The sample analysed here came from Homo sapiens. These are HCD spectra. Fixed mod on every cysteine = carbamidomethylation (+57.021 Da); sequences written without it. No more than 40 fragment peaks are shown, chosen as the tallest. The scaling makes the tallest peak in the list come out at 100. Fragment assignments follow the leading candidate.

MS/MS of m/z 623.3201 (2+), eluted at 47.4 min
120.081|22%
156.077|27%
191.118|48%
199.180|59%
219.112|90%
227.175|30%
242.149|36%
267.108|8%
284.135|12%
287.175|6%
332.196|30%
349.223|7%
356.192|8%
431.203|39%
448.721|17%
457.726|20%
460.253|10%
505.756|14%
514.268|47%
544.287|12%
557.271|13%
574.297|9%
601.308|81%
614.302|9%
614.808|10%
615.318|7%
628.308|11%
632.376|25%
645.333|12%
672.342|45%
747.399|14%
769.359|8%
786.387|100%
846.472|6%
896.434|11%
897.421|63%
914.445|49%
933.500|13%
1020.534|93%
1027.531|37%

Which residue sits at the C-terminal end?
That is histidine (H).

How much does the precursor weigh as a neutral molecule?
It comes to 1244.626 Da, via (m/z − 1.00728) × 2.

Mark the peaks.
y1+ +H = 156.077, y2+ +Q = 284.135, y3+ +F = 431.203, y4+ +L = 544.287, y5+ +G = 601.308, y6+ +A = 672.342, y7+ +N = 786.387, y8+ +Q = 914.445, y8++ = 457.726, y9+ +I = 1027.531, y9++ = 514.268, b2+ +AF = 219.112, b3+ +I = 332.196, b4+ +Q = 460.253, b5+ +N = 574.297, b6+ +A = 645.333, y2-NH3+ = 267.108, y7-NH3+ = 769.359, y8-NH3+ = 897.421, y9-NH3++ = 505.756, b5-NH3+ = 557.271, b6-NH3+ = 628.308, a2+ = 191.118, precursor-NH3++ = 614.808, IQ internal = 242.149, IQN internal = 356.192, imm. F = 120.081

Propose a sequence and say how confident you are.
  AFIQNAGLFQH (99%)